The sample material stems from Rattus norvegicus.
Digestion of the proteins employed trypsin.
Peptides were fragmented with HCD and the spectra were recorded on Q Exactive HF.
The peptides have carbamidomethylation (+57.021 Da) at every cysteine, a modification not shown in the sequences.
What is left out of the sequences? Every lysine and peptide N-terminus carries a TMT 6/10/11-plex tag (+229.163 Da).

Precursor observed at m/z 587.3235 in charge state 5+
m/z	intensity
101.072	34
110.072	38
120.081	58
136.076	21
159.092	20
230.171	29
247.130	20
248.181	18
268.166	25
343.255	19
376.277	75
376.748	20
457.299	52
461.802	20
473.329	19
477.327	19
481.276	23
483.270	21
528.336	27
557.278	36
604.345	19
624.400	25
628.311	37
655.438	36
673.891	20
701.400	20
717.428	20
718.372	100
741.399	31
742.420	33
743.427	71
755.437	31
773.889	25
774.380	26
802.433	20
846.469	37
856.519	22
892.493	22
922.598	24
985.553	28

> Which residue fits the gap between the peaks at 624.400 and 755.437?
The match is methionine (M): gap 131.037, residue mass 131.040.

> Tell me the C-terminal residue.
Lysine, written K.

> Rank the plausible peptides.
#1 LNATNIELATVQPGQNFHMFTK - 99%

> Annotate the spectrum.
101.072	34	Q immonium
110.072	38	H immonium
120.081	58	F immonium
136.076	21	?
159.092	20	?
230.171	29	intact tag
247.130	20	?
248.181	18	?
268.166	25	?
343.255	19	b1
376.277	75	y1
376.748	20	?
457.299	52	b2
461.802	20	?
473.329	19	?
477.327	19	y2
481.276	23	?
483.270	21	?
528.336	27	b3
557.278	36	?
604.345	19	?
624.400	25	y3
628.311	37	?
655.438	36	?
673.891	20	?
701.400	20	?
717.428	20	?
718.372	100	y10++
741.399	31	?
742.420	33	?
743.427	71	b5
755.437	31	y4
773.889	25	y11-NH3++
774.380	26	?
802.433	20	?
846.469	37	?
856.519	22	b6
892.493	22	y5
922.598	24	?
985.553	28	b7